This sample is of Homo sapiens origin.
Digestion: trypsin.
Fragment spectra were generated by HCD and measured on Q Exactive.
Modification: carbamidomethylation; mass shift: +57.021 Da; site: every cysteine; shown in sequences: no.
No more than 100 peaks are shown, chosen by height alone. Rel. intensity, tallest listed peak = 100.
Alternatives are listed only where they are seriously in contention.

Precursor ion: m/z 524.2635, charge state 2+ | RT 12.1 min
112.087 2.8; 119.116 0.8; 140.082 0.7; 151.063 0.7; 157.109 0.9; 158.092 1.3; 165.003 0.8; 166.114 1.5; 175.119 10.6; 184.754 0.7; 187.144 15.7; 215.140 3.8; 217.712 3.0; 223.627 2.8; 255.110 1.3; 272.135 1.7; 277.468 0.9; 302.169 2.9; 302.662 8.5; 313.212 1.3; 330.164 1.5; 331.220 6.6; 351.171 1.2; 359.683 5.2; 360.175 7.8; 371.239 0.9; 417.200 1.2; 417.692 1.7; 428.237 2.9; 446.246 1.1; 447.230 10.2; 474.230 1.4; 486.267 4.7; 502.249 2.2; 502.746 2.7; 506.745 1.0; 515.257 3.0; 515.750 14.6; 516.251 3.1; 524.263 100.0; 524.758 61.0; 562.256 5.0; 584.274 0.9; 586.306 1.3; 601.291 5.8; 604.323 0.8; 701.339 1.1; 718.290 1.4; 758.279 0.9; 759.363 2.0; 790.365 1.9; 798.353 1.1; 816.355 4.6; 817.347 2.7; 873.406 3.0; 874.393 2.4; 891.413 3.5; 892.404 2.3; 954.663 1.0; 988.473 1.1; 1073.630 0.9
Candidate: RTLDDSANR
Confidence: very strong
Runners-up: nothing close
PTMs: none; Mass error: +1.9 ppm; Intensity explained: 58%; Protein match: Adenylosuccinate lyase (ADSL, P30566); Organism: Homo sapiens; Order not fixed by the main ion series: S6-A7
Assignments: precursor++ (524.263), int. TL-CO (187.144), precursor-NH3++ (515.750), y1 (175.119), y4 (447.230), b5 (601.291), y5 (562.256), b4 (486.267), int. TL (215.140), y8 (891.413), precursor-NH3++ M+1 (516.251), b8 (873.406), precursor-H2O++ (515.257), imm(R-NH3) (112.087), y8-NH3 (874.393), b7 (759.363), y7 (790.365), y2-NH3 (272.135), int. TLD (330.164), y1-NH3 (158.092), y1-H2O (157.109), b5-NH3 (584.274), b3 (371.239)